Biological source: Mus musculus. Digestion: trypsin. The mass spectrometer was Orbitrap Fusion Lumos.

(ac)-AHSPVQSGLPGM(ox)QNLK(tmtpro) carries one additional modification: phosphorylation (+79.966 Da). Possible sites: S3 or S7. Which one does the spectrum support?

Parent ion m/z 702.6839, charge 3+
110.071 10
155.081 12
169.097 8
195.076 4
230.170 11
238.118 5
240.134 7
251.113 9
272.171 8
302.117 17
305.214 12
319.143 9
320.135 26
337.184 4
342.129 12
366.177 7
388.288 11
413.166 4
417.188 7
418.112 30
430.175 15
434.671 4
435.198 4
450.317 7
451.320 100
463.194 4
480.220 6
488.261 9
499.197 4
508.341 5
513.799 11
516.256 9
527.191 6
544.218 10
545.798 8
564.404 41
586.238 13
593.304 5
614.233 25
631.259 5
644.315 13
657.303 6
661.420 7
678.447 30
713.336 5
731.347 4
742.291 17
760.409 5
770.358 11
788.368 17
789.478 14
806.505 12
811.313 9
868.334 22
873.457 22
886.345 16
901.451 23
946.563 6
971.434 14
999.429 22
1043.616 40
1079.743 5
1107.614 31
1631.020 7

The site is S3, that is, (ac)-AHS(ph)PVQSGLPGM(ox)QNLK(tmtpro). Fits S3, not S7: b3 at 418.112, b5 at 614.233 and b6 at 742.291.

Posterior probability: 0.99
Explained peaks:
110.071: imm(H)
155.081: int(PG)
251.113: b2
302.117: int(PGM(ox))
305.214: tag ion
320.135: b3-H3PO4
366.177: b7-H3PO4^2
417.188: b4-H3PO4
418.112: b3
430.175: int(PGM(ox)Q)
434.671: b8-H2O^2
451.320: y1
516.256: b5-H3PO4
544.218: int(PGM(ox)QN)
545.798: y7-NH3^2
564.404: y2
586.238: a5
614.233: b5
644.315: b6-H3PO4
657.303: int(PGM(ox)QNL)
661.420: y3-NH3
678.447: y3
731.347: b7-H3PO4
742.291: b6
788.368: b8-H3PO4
789.478: y4-NH3
806.505: y4
811.313: b7-H2O
868.334: b8-H2O
886.345: b8
901.451: b9-H3PO4
946.563: y6-CH4SO
971.434: a9
999.429: b9
1043.616: y7-CH4SO
1107.614: y7